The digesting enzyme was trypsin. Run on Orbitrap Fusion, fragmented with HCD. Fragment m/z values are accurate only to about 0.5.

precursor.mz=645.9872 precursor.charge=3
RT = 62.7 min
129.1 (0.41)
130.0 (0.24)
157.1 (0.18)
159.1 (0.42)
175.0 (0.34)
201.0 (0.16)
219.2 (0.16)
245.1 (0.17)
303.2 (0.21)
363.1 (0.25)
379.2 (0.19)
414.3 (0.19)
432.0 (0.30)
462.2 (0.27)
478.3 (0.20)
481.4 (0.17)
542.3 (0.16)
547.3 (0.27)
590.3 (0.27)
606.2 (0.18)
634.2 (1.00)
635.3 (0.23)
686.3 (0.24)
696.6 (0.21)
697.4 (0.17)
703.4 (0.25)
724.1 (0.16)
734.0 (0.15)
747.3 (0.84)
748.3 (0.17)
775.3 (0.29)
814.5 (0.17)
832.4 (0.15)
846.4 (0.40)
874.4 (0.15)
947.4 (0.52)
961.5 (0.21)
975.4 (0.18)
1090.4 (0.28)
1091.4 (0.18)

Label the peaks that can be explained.
157.1: y1-18 | 159.1: imm. W | 175.0: y1 | 303.2: y2 | 432.0: y3 | 481.4: b8^2 | 547.3: y4 or a5 | 634.2: y5 | 635.3: y5 M+1 | 686.3: b12-18^2 or b6-18 | 747.3: y6 | 748.3: y6 M+1 | 775.3: b7 | 846.4: y7 | 961.5: b8 | 975.4: y8 | 1090.4: b9 | 1091.4: b9 M+1

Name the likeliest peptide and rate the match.
#1 FKEVAEAWEVLSDEQR [0.98]

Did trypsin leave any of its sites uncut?
Number missed: 1, directly after K2.

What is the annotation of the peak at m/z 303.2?
m/z: 303.2 | Ion: y2 | Description: the last 2 residues (QR), charge 1+